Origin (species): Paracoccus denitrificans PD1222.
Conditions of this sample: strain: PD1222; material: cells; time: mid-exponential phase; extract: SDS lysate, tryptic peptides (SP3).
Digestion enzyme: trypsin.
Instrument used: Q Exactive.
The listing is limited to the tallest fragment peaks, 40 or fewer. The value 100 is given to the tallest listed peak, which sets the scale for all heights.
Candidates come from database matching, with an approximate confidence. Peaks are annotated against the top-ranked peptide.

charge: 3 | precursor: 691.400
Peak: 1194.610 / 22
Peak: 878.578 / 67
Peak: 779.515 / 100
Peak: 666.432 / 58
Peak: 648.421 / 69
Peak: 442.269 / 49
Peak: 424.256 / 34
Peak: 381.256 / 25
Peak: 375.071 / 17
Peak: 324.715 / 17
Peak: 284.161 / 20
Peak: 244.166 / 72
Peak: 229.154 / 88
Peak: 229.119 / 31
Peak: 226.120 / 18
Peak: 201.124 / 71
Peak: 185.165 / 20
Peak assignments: 244.166 -> y2 +PK; 442.269 -> y4 +PT; 1194.610 -> y10; 666.432 -> b6; 779.515 -> b7 +L; 878.578 -> b8 +V; 424.256 -> y4-18; 648.421 -> b6-18; 324.715 -> b6-18^2+; 381.256 -> b7-18^2+; 201.124 -> internal SL
Top candidate: RLPIVSLVYDTLM(ox)IPTPK
Match probability: 90%
Explained intensity: 75% | Bond coverage: 5 of 17 | Organism: Paracoccus denitrificans | Neutral mass: 2071.178 Da | Order not shown by the fragments: R1-S6, Y9-I14, P15-T16, P17-K18